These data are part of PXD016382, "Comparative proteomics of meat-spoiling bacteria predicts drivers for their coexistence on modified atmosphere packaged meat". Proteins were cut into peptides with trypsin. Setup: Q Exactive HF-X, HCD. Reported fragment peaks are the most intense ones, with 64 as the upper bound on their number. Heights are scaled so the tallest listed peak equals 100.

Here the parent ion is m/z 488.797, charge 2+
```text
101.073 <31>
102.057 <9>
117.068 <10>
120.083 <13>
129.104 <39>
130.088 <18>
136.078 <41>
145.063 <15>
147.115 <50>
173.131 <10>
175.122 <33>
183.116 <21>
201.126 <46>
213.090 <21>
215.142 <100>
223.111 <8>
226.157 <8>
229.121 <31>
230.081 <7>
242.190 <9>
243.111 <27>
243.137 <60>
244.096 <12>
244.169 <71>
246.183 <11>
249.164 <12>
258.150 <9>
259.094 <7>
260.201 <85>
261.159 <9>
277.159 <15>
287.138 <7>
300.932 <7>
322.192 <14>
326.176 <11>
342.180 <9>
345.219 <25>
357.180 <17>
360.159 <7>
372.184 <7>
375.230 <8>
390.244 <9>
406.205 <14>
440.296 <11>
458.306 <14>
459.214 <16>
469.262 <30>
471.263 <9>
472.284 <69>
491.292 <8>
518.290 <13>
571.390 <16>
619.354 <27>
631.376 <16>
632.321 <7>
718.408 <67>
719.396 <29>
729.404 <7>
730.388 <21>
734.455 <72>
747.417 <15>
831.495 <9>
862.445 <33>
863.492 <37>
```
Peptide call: IEYILTPK, 99%
Calculated monoisotopic mass: 975.5641 Da
Matched intensity: 40%
Cleavages seen: 7 of 7
From protein: Transcriptional regulator (arxR, A0A1D2LTY7)
Position in protein: 78-85
Protein's organism: Brochothrix thermosphacta
Residues the ladder does not order: none
Annotation:
- Imm-E, 102.057
- y1-H2O, 129.104
- y1-NH3, 130.088
- Imm-Y, 136.078
- y1, 147.115
- a2, 215.142
- y2-H2O, 226.157
- b2, 243.137
- y2, 244.169
- y3, 345.219
- YIL internal, 390.244
- b3, 406.205
- y4-H2O, 440.296
- y4, 458.306
- YILT internal, 491.292
- y5, 571.390
- y6, 734.455
- y7, 863.492
Apparently also in the isolation window: LDQFPDLK/2 at m/z 488.27, with b2 229.121, y2 260.201, b3 357.180, y3 375.230, y4 472.284, y5 619.354, y6 747.417, y7 862.445